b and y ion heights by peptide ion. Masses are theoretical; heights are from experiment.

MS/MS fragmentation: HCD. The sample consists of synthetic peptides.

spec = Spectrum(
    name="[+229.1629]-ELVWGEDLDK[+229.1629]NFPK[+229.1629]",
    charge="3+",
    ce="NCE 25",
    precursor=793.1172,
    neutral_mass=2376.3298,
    ms2=[(359.213, 16, "b(1)"), (376.276, 3, "y(1)"), (472.297, 15, "b(2)"), (473.328, 26, "y(2)"), (546.352, 100, "y(5)++"), (571.365, 22, "b(3)"), (603.866, 5, "y(6)++"), (620.397, 7, "y(3)"), (660.408, 59, "y(7)++"), (717.922, 8, "y(8)++"), (734.440, 7, "y(4)"), (757.445, 12, "b(4)"), (782.443, 4, "y(9)++"), (810.953, 17, "y(10)++"), (814.466, 2, "b(5)"), (822.456, 5, "b(10)++"), (879.477, 10, "b(11)++"), (903.993, 25, "y(11)++"), (943.509, 6, "b(6)"), (953.012, 24, "b(12)++"), (953.527, 41, "y(12)++"), (1001.538, 2, "b(13)++"), (1010.069, 13, "y(13)++"), (1058.536, 23, "b(7)"), (1171.620, 3, "b(8)"), (1286.647, 33, "b(9)")]
)

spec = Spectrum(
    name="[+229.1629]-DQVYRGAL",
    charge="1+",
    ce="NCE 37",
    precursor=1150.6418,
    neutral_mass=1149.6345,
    ms2=[(345.197, 49, "b(1)"), (416.262, 9, "y(4)"), (473.256, 79, "b(2)"), (572.324, 64, "b(3)"), (579.325, 10, "y(5)"), (678.393, 7, "y(6)"), (735.387, 27, "b(4)"), (806.452, 100, "y(7)"), (891.489, 16, "b(5)"), (948.510, 3, "b(6)"), (1019.547, 5, "b(7)")]
)

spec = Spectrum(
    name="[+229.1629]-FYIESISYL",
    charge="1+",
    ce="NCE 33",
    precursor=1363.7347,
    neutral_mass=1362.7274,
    ms2=[(295.165, 2, "y(2)"), (377.239, 57, "b(1)"), (540.302, 96, "b(2)"), (653.386, 60, "b(3)"), (782.429, 88, "b(4)"), (869.461, 100, "b(5)"), (982.545, 29, "b(6)"), (1069.577, 29, "b(7)"), (1232.640, 3, "b(8)")]
)

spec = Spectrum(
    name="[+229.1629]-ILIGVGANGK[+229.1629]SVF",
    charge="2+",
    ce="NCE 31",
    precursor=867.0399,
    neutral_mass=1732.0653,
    ms2=[(343.254, 93, "b(1)"), (456.338, 100, "b(2)"), (569.422, 90, "b(3)"), (582.832, 2, "y(10)++"), (626.444, 36, "b(4)"), (639.374, 2, "y(11)++"), (695.916, 3, "y(12)++"), (709.445, 12, "y(4)"), (725.512, 44, "b(5)"), (734.966, 52, "b(11)++"), (766.466, 14, "y(5)"), (782.534, 12, "b(6)"), (784.500, 86, "b(12)++"), (853.571, 11, "b(7)"), (880.509, 15, "y(6)"), (951.546, 9, "y(7)"), (967.614, 7, "b(8)"), (1008.568, 52, "y(8)"), (1107.636, 12, "y(9)"), (1164.657, 69, "y(10)"), (1277.741, 30, "y(11)"), (1390.826, 32, "y(12)")]
)

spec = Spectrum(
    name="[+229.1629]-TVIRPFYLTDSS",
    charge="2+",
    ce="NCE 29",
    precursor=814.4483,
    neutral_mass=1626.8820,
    ms2=[(193.082, 4, "y(2)"), (331.218, 7, "b(1)"), (409.157, 2, "y(4)"), (430.286, 4, "b(2)"), (472.300, 3, "b(6)++"), (522.241, 2, "y(5)"), (543.370, 5, "b(3)"), (553.832, 3, "b(7)++"), (610.374, 5, "b(8)++"), (660.898, 9, "b(9)++"), (699.471, 5, "b(4)"), (718.411, 100, "b(10)++"), (761.927, 18, "b(11)++"), (929.425, 3, "y(8)"), (1085.526, 5, "y(9)"), (1198.610, 2, "y(10)"), (1219.740, 3, "b(8)"), (1297.679, 3, "y(11)")]
)

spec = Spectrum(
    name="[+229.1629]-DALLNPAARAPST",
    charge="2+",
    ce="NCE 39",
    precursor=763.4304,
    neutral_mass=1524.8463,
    ms2=[(120.066, 2, "y(1)"), (207.098, 6, "y(2)"), (304.150, 28, "y(3)"), (345.197, 96, "b(1)"), (375.187, 8, "y(4)"), (416.234, 93, "b(2)"), (529.318, 100, "b(3)"), (531.289, 6, "y(5)"), (576.340, 49, "b(9)++"), (602.326, 6, "y(6)"), (611.859, 7, "b(10)++"), (642.402, 63, "b(4)"), (660.385, 2, "b(11)++"), (673.363, 5, "y(7)"), (703.901, 8, "b(12)++"), (756.445, 99, "b(5)"), (770.416, 37, "y(8)"), (853.498, 6, "b(6)"), (884.458, 21, "y(9)"), (924.535, 9, "b(7)"), (995.572, 7, "b(8)"), (997.543, 18, "y(10)"), (1110.627, 8, "y(11)"), (1151.673, 1, "b(9)"), (1181.664, 32, "y(12)")]
)

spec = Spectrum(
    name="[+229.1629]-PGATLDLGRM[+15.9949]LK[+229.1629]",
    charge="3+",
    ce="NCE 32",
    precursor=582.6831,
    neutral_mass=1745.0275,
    ms2=[(376.276, 10, "y(1)"), (455.282, 5, "b(3)"), (481.805, 100, "y(6)++"), (489.360, 8, "y(2)"), (555.827, 12, "b(9)++"), (556.329, 12, "b(4)"), (636.395, 2, "y(3)"), (669.413, 2, "b(5)"), (784.440, 55, "b(6)")]
)

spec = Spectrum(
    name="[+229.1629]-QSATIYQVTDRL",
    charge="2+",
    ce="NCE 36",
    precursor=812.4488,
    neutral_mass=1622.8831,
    ms2=[(288.203, 100, "y(2)"), (358.229, 57, "b(1)"), (403.230, 7, "y(3)"), (445.261, 26, "b(2)"), (504.278, 5, "y(4)"), (516.298, 29, "b(3)"), (603.346, 6, "y(5)"), (617.346, 55, "b(4)"), (730.430, 64, "b(5)"), (746.901, 19, "b(11)++"), (893.493, 32, "b(6)"), (894.468, 24, "y(7)"), (1007.552, 11, "y(8)"), (1021.552, 34, "b(7)"), (1108.600, 11, "y(9)"), (1120.620, 8, "b(8)"), (1179.637, 10, "y(10)"), (1266.669, 42, "y(11)"), (1336.695, 14, "b(10)")]
)

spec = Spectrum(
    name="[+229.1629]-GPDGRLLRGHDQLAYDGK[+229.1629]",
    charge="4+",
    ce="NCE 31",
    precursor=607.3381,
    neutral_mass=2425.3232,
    ms2=[(356.701, 3, "b(5)++"), (376.276, 2, "y(1)"), (433.297, 15, "y(2)"), (468.595, 32, "b(11)+++"), (499.271, 73, "b(3)"), (511.281, 5, "b(12)+++"), (548.324, 10, "y(3)"), (548.976, 7, "b(13)+++"), (572.655, 10, "b(14)+++"), (627.009, 3, "b(15)+++"), (643.360, 100, "y(15)+++"), (665.352, 7, "b(16)+++"), (711.387, 7, "y(4)"), (712.394, 2, "b(5)"), (782.425, 3, "y(5)"), (1023.567, 3, "y(7)")]
)

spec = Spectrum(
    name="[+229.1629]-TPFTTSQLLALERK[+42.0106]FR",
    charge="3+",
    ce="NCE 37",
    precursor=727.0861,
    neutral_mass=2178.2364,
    ms2=[(175.119, 31, "y(1)"), (322.187, 6, "y(2)"), (324.701, 28, "y(4)++"), (331.218, 74, "b(1)"), (389.222, 5, "y(5)++"), (445.764, 2, "y(6)++"), (481.283, 5, "y(7)++"), (492.293, 10, "y(3)"), (537.825, 4, "y(8)++"), (575.339, 15, "b(3)"), (594.367, 4, "y(9)++"), (648.394, 9, "y(4)"), (676.387, 19, "b(4)"), (701.912, 5, "y(11)++"), (752.436, 7, "y(12)++"), (777.434, 15, "y(5)"), (802.960, 11, "y(13)++"), (844.483, 3, "b(13)++"), (864.466, 9, "b(6)"), (876.494, 9, "y(14)++"), (890.521, 3, "y(6)"), (925.020, 100, "y(15)++"), (929.535, 3, "b(14)++"), (961.558, 4, "y(7)"), (992.525, 20, "b(7)"), (1003.070, 8, "b(15)++"), (1074.642, 2, "y(8)"), (1105.609, 7, "b(8)"), (1187.726, 2, "y(9)"), (1289.730, 2, "b(10)")]
)

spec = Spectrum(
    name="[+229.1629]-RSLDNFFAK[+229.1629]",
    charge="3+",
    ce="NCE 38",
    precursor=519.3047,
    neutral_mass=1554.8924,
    ms2=[(193.639, 3, "b(1)++"), (237.155, 5, "b(2)++"), (293.697, 2, "b(3)++"), (297.694, 2, "y(3)++"), (351.211, 100, "b(4)++"), (376.276, 35, "y(1)"), (386.271, 2, "b(1)"), (408.232, 32, "b(5)++"), (447.313, 83, "y(2)"), (481.766, 17, "b(6)++"), (542.305, 1, "y(7)++"), (555.301, 13, "b(7)++"), (586.387, 1, "b(3)"), (590.819, 4, "b(8)++"), (594.381, 42, "y(3)"), (701.414, 25, "b(4)"), (741.450, 8, "y(4)"), (815.457, 11, "b(5)"), (855.493, 18, "y(5)"), (962.526, 5, "b(6)"), (1109.594, 1, "b(7)"), (1180.631, 2, "b(8)")]
)

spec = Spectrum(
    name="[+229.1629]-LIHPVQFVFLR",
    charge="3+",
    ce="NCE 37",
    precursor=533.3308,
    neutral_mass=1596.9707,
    ms2=[(175.119, 20, "y(1)"), (288.203, 4, "y(2)"), (297.202, 35, "b(3)++"), (343.254, 44, "b(1)"), (345.729, 9, "b(4)++"), (395.263, 10, "b(5)++"), (435.271, 13, "y(3)"), (456.338, 98, "b(2)"), (459.292, 15, "b(6)++"), (503.298, 6, "y(8)++"), (532.826, 9, "b(7)++"), (534.340, 16, "y(4)"), (582.361, 3, "b(8)++"), (593.397, 100, "b(3)"), (681.408, 40, "y(5)"), (789.518, 2, "b(5)"), (809.467, 82, "y(6)"), (908.535, 23, "y(7)"), (1005.588, 16, "y(8)")]
)

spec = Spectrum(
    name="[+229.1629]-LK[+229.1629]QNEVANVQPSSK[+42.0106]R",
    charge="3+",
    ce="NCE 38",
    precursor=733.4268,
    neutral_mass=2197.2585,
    ms2=[(175.119, 19, "y(1)"), (308.674, 4, "y(5)++"), (343.254, 7, "b(1)"), (345.224, 4, "y(2)"), (350.760, 7, "b(2)++"), (414.789, 7, "b(3)++"), (432.257, 4, "y(3)"), (471.810, 19, "b(4)++"), (519.289, 7, "y(4)"), (536.332, 100, "b(5)++"), (585.866, 53, "b(6)++"), (616.341, 78, "y(5)"), (621.385, 51, "b(7)++"), (678.406, 82, "b(8)++"), (727.940, 26, "b(9)++"), (744.400, 22, "y(6)"), (791.969, 19, "b(10)++"), (843.468, 13, "y(7)"), (928.513, 6, "y(14)++"), (957.511, 17, "y(8)"), (1012.581, 8, "b(14)++"), (1028.548, 26, "y(9)"), (1071.656, 8, "b(5)"), (1127.617, 8, "y(10)"), (1170.725, 4, "b(6)"), (1241.762, 3, "b(7)"), (1256.659, 2, "y(11)"), (1355.805, 4, "b(8)"), (1454.873, 3, "b(9)")]
)

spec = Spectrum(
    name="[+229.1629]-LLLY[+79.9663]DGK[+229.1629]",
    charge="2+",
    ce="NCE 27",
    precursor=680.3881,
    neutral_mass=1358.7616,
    ms2=[(343.254, 51, "b(1)"), (376.276, 15, "y(1)"), (433.297, 100, "y(2)"), (456.338, 30, "b(2)"), (509.265, 3, "y(6)++"), (548.324, 7, "y(3)"), (569.422, 15, "b(3)"), (791.354, 13, "y(4)"), (812.452, 4, "b(4)"), (904.438, 18, "y(5)"), (927.479, 55, "b(5)"), (984.500, 3, "b(6)"), (1017.522, 28, "y(6)")]
)